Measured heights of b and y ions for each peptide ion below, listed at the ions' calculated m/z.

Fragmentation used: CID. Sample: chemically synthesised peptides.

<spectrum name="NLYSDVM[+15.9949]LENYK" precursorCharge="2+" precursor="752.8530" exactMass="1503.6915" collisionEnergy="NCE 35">
<mz>228.134 310.176 391.198 407.194 424.219 478.230 553.262 557.758 593.257 639.290 666.346 692.325 695.832 813.381 839.360 912.450 952.444 1027.476 1081.487 1114.509 1195.530 1277.572 1358.593</mz>
<y>70 70 350 40 300 50 220 20 60 590 190 150 110 330 90 170 110 240 230 1000 120 940 80</y>
<assignment>"b2" "y2" "b3" "y6++" "y3" "b4" "y4" "y9++" "b5" "y10++" "y5" "b6" "y11++" "y6" "b7" "y7" "b8" "y8" "b9" "y9" "b10" "y10" "b11"</assignment>
</spectrum>

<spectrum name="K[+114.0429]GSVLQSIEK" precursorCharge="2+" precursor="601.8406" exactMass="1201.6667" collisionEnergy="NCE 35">
<mz>276.155 300.167 387.199 389.239 407.725 452.261 476.271 480.772 486.267 528.788 717.414 727.410 814.442 816.483 903.515 927.526 960.536 1056.568</mz>
<y>230 430 230 150 10 20 810 10 410 30 1000 360 140 530 800 320 380 370</y>
<assignment>"y2" "b2" "b3" "y3" "b7++" "y8++" "y4" "y9++" "b4" "b9++" "y6" "b6" "b7" "y7" "y8" "b8" "y9" "b9"</assignment>
</spectrum>

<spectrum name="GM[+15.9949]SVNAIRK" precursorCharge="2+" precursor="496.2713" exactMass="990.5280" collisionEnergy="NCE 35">
<mz>147.113 205.064 292.096 301.193 303.214 350.727 391.165 394.243 416.298 423.219 467.761 487.335 576.245 601.378 689.329 700.446 787.478 845.430</mz>
<y>30 60 50 20 140 30 40 210 100 40 30 1000 20 300 20 90 180 80</y>
<assignment>"y1" "b2" "b3" "y5++" "y2" "y6++" "b4" "y7++" "y3" "b8++" "y8++" "y4" "b6" "y5" "b7" "y6" "y7" "b8"</assignment>
</spectrum>

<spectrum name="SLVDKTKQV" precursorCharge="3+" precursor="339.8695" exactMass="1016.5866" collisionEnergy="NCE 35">
<mz>118.086 201.123 300.192 302.195 322.684 359.708 409.243 450.761 465.785</mz>
<y>30 180 20 20 30 50 1000 390 50</y>
<assignment>"y1" "b2" "b3" "y5++" "b6++" "y6++" "y7++" "b8++" "y8++"</assignment>
</spectrum>

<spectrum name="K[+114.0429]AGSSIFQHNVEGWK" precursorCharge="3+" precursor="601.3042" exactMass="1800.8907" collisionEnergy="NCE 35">
<mz>229.622 260.132 314.182 333.192 366.687 371.204 390.214 435.217 458.236 499.246 519.256 535.773 545.268 572.780 592.794 618.325 629.322 642.328 658.352 672.838 706.849 716.354 732.367 735.360 744.865 780.384 805.420 828.400 869.426 933.479 997.485 1144.553</mz>
<y>20 10 80 20 80 20 90 120 20 20 50 40 20 70 10 50 20 20 110 80 110 130 120 100 1000 380 40 100 160 40 30 20</y>
<assignment>"b4++" "y4++" "b2" "y2" "y6++" "b3" "y3" "y7++" "b4" "y8++" "y4" "b9++" "b5" "y9++" "b10++" "y5" "y10++" "b11++" "b6" "y11++" "b12++" "y12++" "y6" "b13++" "y13++" "y14++" "b7" "b14++" "y7" "b8" "y8" "y9"</assignment>
</spectrum>